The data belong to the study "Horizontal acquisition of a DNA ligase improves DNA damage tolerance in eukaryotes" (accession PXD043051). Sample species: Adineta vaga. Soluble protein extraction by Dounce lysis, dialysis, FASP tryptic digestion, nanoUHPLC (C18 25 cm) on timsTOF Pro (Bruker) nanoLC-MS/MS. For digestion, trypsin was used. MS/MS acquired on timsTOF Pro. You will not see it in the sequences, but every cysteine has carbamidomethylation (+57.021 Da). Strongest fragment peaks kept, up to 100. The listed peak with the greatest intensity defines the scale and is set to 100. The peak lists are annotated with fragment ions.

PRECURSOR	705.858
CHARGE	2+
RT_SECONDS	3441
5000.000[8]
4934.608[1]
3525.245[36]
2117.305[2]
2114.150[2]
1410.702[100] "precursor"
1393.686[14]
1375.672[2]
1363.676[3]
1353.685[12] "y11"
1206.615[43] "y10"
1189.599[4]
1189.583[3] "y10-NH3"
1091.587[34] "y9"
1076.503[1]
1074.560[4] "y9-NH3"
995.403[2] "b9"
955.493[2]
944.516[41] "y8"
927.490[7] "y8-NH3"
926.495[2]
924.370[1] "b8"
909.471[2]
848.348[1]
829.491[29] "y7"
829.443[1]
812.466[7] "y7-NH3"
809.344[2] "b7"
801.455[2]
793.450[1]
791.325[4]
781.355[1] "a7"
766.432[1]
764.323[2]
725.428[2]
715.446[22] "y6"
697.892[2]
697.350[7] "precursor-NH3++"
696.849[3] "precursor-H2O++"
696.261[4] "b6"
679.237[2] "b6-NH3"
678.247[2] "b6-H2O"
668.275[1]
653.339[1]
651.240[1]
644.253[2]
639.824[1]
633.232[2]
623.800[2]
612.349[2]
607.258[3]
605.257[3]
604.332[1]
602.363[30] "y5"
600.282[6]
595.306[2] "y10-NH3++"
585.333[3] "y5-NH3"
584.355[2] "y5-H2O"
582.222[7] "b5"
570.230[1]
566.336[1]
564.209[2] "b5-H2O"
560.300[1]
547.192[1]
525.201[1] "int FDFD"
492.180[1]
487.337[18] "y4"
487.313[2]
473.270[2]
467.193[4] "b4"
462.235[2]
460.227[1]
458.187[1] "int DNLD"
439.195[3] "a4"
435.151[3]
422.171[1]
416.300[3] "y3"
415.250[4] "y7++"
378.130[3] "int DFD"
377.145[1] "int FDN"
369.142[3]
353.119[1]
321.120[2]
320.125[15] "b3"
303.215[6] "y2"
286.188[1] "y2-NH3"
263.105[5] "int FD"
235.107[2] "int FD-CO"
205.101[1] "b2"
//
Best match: GFDFDNLDAIKR
Match confidence: 0.99
PTMs: none
Chemical formula: C63H95N17O20
Matched intensity: 76%
Backbone bonds with an ion: 10 of 11
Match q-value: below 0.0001
Neutral mass: 1409.701 Da
Order not shown by the fragments: K11-R12